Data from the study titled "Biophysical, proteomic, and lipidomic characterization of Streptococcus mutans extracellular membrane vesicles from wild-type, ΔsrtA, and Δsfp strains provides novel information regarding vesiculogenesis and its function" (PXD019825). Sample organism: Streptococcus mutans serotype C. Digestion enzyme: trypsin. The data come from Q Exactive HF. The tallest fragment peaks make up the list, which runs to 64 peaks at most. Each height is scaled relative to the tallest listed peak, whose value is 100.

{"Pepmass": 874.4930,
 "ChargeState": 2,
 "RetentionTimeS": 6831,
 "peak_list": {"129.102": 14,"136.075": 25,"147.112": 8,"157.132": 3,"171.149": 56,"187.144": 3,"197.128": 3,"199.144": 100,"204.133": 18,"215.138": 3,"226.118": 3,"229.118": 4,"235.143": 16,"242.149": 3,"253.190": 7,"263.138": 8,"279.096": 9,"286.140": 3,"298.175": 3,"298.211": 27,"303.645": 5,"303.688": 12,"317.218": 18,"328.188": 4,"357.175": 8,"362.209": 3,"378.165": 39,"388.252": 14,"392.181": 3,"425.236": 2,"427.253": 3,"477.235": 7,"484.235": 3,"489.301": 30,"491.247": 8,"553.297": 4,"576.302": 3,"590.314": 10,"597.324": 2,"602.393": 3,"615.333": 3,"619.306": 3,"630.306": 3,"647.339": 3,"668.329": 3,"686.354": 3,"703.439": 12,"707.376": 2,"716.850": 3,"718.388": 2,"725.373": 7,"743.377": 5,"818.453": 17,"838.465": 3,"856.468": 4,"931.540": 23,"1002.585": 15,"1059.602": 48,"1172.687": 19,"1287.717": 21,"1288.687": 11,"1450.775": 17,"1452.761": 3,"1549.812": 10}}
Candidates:
#1 VVVYDLGALDTITALGK	near certain, 99%
Molecular formula: C80H134N18O25; Theoretical neutral mass: 1746.9768 Da; Matched intensity: 82%; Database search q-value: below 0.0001; Protein: Siderophore ABC transporter substrate-binding protein (IGS65_003235, A0AAX1K482); Protein's organism: Streptococcus mutans; Measured neutral mass: 1746.971 Da
Fragment matches:
- 147.112: y1
- 204.133: y2
- 317.218: y3
- 388.252: y4
- 489.301: y5
- 602.393: y6
- 703.439: y7
- 818.453: y8
- 931.540: y9
- 1002.585: y10
- 1059.602: y11
- 1172.687: y12
- 1287.717: y13
- 1450.775: y14
- 199.144: b2
- 298.211: b3
- 576.302: b5
- 129.102: y1-H2O
- 171.149: a2
- 187.144: internal TI-CO
- 197.128: internal TI-H2O
- 215.138: internal TI
- 229.118: internal DL
- 235.143: internal VY-CO
- 242.149: internal LGA
- 263.138: internal VY
- 279.096: internal YD
- 286.140: internal DLG
- 357.175: internal DLGA
- 362.209: internal VVY
- 378.165: internal VYD
- 392.181: internal YDL
- 477.235: internal VVYD
- 491.247: internal VYDL
- 136.075: Y immonium